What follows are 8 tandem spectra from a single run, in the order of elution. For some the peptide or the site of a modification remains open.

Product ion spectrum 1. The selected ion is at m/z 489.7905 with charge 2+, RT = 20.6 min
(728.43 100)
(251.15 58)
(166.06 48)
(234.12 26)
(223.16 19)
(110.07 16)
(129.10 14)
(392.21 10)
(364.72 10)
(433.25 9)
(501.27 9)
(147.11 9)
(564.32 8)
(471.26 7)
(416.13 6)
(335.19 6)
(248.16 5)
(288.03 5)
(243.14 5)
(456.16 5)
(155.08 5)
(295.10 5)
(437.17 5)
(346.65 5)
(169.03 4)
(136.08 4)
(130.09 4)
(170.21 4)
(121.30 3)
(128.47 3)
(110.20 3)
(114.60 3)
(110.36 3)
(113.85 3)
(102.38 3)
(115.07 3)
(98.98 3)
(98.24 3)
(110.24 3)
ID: IHPLQGSVK [probable]
Precursor mass error: +0.6 ppm
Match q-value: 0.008
Annotation: y1 +K (147.11); y7 (728.43); y7++ (364.72); y8++ +H (433.25); b2 +IH (251.15); y1-H2O (129.10); y1-NH3 (130.09); y5-NH3 (501.27); a2 (223.16); Imm-H (110.07)

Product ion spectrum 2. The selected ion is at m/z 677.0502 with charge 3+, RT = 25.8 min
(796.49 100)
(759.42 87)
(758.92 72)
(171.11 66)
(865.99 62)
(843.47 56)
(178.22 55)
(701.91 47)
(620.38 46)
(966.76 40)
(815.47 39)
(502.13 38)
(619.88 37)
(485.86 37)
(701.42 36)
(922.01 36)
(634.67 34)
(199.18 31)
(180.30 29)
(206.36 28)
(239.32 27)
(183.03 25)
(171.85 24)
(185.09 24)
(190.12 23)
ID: VAQTLDYSLNKPEPVVKK [probable]
Precursor mass error: +1.6 ppm
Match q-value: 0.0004
Annotation: y7 (796.49); y11++ (619.88); y13++ +DY (758.92); y14++ +L (815.47); y15++ +T (865.99); b2 +VA (171.11); y13++ 13C (759.42)

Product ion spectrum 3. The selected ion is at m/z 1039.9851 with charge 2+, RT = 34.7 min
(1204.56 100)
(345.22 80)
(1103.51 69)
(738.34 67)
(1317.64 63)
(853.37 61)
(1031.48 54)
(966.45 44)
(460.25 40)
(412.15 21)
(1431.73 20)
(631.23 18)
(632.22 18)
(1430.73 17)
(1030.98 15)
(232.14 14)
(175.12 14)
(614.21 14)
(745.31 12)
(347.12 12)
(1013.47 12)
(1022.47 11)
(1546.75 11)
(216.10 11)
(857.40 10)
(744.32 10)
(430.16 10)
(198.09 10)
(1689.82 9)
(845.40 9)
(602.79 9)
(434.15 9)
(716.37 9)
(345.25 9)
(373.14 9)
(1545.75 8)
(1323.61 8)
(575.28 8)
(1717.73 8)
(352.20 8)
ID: QSSSGSDIITHIDYDDIGR [secure]
Precursor mass error: +0.2 ppm
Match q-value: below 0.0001
Annotation: y1 +R (175.12); y2 +G (232.14); y3 +I (345.22); y4 +D (460.25); y5 +D (575.28); y6 +Y (738.34); y7 +D (853.37); y8 +I (966.45); y9 +H (1103.51); y10 +T (1204.56); y10++ (602.79); y11 +I (1317.64); y12 +I (1430.73); y13 +D (1545.75); y15 +GS (1689.82); y15++ (845.40); b2 +QS (216.10); b2-H2O (198.09); b4-NH3 (373.14); b5-NH3 (430.16); b7-H2O (631.23); b7-NH3 (632.22); b8-H2O (744.32); b8-NH3 (745.31); b9-H2O (857.40); b13-H2O (1323.61); b16-NH3 (1717.73); p-H2O++ (1030.98); p-NH3++ (1031.48); int. SGSD (347.12); int. ITH (352.20); y12 13C (1431.73); y13 13C (1546.75)

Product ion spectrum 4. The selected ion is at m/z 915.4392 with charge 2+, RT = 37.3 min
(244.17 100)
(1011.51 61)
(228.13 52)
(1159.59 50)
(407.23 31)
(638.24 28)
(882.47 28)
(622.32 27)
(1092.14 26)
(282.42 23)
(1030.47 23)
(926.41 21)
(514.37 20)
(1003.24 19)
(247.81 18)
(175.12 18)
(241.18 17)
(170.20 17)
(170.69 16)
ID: INNSNEFEFINTYPK [probable]
Precursor mass error: +0.4 ppm
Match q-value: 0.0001
Annotation: y2 +PK (244.17); y3 +Y (407.23); y5 +NT (622.32); y7 +FI (882.47); y8 +E (1011.51); b2 +IN (228.13)

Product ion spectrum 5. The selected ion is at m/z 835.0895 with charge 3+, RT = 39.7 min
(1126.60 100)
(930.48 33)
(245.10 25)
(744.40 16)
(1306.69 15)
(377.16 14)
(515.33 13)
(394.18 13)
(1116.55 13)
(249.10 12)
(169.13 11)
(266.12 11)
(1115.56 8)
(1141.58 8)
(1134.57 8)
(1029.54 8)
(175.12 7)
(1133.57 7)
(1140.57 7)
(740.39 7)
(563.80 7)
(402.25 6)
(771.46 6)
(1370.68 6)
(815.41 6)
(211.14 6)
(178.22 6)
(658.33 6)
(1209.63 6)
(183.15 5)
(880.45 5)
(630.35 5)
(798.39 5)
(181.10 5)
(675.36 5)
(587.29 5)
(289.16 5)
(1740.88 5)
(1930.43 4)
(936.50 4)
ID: QHQPLAGTVSNPM[Oxidation]PVWNDIINR [secure]
Precursor mass error: +1.2 ppm
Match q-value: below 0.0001
Annotation: y1 +R (175.12); y2 +N (289.16); y3 +I (402.25); y4 +I (515.33); y5 +D (630.35); y6 +N (744.40); y7 +W (930.48); y8 +V (1029.54); y9 +P (1126.60); y9++ (563.80); y11 +PM[Oxidation] (1370.68); b2 +QH (266.12); b3 +Q (394.18); b6 +PLA (675.36); b11 (1133.57); y10-CH4SO (1209.63); y11-CH4SO (1306.69); b2-NH3 (249.10); b3-NH3 (377.16); b5-NH3 (587.29); b6-NH3 (658.33); b8-H2O (815.41); b11-H2O (1115.56); b11-NH3 (1116.55); int. PL-CO (183.15); int. PL (211.14); int. PM[Oxidation] (245.10); b11 13C (1134.57)

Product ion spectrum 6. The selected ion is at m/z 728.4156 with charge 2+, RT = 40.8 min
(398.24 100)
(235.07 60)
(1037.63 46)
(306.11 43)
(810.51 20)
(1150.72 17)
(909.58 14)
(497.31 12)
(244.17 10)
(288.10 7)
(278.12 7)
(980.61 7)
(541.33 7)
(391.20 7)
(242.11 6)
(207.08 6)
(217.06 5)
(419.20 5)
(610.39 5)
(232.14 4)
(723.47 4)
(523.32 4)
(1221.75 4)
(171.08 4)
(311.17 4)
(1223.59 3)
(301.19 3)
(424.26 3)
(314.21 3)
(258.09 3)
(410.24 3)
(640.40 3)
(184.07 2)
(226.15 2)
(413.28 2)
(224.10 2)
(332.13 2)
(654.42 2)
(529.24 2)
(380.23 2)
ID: M[Oxidation]SAIGAVSLLVPGPK [secure]
Precursor mass error: -0.0 ppm
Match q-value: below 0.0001
Annotation: y2 +PK (244.17); y3 +G (301.19); y4 +P (398.24); y5 +V (497.31); y6 +L (610.39); y7 +L (723.47); y8 +S (810.51); y9 +V (909.58); y10 +A (980.61); y11 +G (1037.63); y12 +I (1150.72); y13 +A (1221.75); b2 +M[Oxidation]S (235.07); b3 +A (306.11); b4 +I (419.20); y2-H2O (226.15); y4-H2O (380.23); b2-CH4SO (171.08); b2-H2O (217.06); b3-CH4SO (242.11); b3-H2O (288.10); b6-H2O (529.24); a2 (207.08); a3 (278.12); a4 (391.20); int. SLL (314.21); int. VSLL (413.28)

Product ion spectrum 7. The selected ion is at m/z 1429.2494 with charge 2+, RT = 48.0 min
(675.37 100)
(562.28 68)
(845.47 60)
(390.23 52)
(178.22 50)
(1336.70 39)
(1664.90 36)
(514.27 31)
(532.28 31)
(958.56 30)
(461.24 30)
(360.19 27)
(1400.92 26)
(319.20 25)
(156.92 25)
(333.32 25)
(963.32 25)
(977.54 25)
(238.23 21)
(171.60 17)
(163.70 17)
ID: LTYTLAPYAAGAGATVYNTIGIIGDATAK [probable]
Precursor mass error: -2.3 ppm
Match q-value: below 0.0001
Annotation: y3 +TAK (319.20); y4 +A (390.23); y6 +GD (562.28); y7 +I (675.37); y9 +GI (845.47); y10 +I (958.56); y13 +YNT (1336.70); y17 (1664.90); b3-H2O (360.19); b4-H2O (461.24)

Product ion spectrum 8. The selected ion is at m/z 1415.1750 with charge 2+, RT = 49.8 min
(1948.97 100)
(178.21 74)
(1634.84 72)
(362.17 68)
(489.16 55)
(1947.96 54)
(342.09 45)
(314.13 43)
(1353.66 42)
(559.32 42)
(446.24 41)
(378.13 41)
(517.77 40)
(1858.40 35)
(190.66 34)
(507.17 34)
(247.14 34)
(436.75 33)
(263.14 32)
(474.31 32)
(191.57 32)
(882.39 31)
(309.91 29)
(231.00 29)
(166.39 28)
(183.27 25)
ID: EDDFVYLPTDPLASTSYENILGGNAK [uncertain]
Annotation: y5 (446.24); y6 +L (559.32); y13 (1353.66); y16 +PLA (1634.84); y19 +PTD (1947.96); b4 (507.17); b7 +VYL (882.39); b3-H2O (342.09); b4-H2O (489.16); int. PTD (314.13); int. DFV (362.17); int. DDF (378.13); y19 13C (1948.97)

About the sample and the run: Sample species: Flavobacterium johnsoniae UW101. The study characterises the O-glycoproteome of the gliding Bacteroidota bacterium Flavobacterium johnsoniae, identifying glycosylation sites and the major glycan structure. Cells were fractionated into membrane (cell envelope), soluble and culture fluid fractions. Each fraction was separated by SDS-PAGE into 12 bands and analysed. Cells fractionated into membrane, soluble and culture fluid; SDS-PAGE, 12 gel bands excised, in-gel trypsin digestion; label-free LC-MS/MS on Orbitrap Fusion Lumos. Sample details: strain: UW101; extract: SDS-PAGE gel bands, trypsin digest. Digested with trypsin. Acquisition was done on Orbitrap Fusion Lumos.